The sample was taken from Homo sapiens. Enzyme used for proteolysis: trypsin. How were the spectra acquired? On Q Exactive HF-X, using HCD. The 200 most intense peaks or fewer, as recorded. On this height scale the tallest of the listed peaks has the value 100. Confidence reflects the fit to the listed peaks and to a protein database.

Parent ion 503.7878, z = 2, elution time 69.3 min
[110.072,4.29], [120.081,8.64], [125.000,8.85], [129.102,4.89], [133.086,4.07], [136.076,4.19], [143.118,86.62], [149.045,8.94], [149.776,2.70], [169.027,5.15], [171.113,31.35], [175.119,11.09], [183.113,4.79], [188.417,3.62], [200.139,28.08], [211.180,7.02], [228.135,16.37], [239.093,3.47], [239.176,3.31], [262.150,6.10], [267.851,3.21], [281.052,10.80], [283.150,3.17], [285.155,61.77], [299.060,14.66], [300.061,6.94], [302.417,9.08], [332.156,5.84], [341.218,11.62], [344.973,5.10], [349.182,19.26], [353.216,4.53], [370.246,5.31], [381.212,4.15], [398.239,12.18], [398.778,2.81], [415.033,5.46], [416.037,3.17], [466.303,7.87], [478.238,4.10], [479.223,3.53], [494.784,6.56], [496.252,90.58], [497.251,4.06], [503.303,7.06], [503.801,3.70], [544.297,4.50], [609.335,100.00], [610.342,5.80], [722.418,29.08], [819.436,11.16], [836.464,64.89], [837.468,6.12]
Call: GINLLFSSR
Estimated probability: 0.99
Mods: none; Formula: C45H75N13O13; Theoretical neutral mass: 1005.5607 Da; Observed mass: 1005.561 Da; Termini: one end was not made by the enzyme; Stretches of unproven order: G1-I2
Peak labels: 175.119: y1; 262.150: y2; 349.182: y3; 496.252: y4; 609.335: y5; 722.418: y6; 836.464: y7; 171.113: b2; 285.155: b3; 398.239: b4; 332.156: y3-NH3; 478.238: y4-H2O; 479.223: y4-NH3; 819.436: y7-NH3; 381.212: b4-NH3; 143.118: a2; 370.246: a4; 494.784: prec-H2O++; 200.139: internal IN-CO; 228.135: internal IN; 341.218: internal INL; 120.081: immonium F; 497.251: y4 isotope; 610.342: y5 isotope; 837.468: y7 isotope